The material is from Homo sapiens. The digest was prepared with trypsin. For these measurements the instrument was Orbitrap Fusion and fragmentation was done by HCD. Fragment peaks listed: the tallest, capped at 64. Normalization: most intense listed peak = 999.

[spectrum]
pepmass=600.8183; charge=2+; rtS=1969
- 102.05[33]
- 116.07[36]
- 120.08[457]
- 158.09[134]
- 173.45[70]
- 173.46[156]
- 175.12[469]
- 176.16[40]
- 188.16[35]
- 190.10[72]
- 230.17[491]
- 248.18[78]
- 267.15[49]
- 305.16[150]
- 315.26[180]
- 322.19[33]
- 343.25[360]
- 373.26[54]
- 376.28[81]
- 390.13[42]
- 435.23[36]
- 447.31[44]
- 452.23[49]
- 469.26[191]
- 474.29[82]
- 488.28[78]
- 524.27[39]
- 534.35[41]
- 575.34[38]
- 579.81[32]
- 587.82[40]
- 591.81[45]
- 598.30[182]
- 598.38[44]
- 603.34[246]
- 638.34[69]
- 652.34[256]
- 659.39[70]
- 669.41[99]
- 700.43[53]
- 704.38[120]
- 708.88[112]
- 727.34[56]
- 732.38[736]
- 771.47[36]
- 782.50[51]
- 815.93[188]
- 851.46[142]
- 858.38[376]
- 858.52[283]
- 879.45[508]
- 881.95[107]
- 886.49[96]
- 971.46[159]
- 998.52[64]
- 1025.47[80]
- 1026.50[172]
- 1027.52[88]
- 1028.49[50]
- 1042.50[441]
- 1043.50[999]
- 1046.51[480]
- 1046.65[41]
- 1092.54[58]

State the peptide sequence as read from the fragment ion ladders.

In neutral form, the 2+ precursor at m/z 600.8183 has a mass of 1199.622 Da.

The y-ion series, read from the C-terminus, with a start of 19.018 (water plus a proton):
y1 175.12: +156.10 = R
y2 322.19: +147.07 = F
y3 469.26: +147.07 = F
y4 598.30: +129.04 = E
y5 727.34: +129.04 = E
y6 858.38: +131.04 = M
How far from the last y ion to MH+? 342.25 = L/I with the terminal +229.16

Series: b; read from: N-terminus; start: a proton (1.007):
b1 343.25: +342.24 = L/I with the terminal +229.16
b2 474.29: +131.04 = M
b3 603.34: +129.05 = E
b4 732.38: +129.04 = E
b5 879.45: +147.07 = F
From the final b ion to the whole peptide (MH+ minus water): 303.17 = possibly F + R

Matched peptide: [+229.1629]-IMEEFFR. Calculated mass: 1199.621 Da. The masses do not tell L from I, so that choice is not read from the ladders.

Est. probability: 90%
Competing matches: [+229.1629]-LMEEFFR, 10%
Marked peaks (first sequence): b4 = 732.38, b5 = 879.45, cleaved tag = 230.17, y1 = 175.12, F immonium = 120.08, y6 = 858.38, b1 = 343.25, b3 = 603.34, y3 = 469.26, y4 = 598.30, a1 = 315.26, y2-NH3 = 305.16, a5 = 851.46, y1-NH3 = 158.09, a4 = 704.38, b2 = 474.29, y5 = 727.34, y3-NH3 = 452.23, precursor-H2O++ = 591.81, int. MEE = 390.13, a3 = 575.34, E immonium = 102.05, y2 = 322.19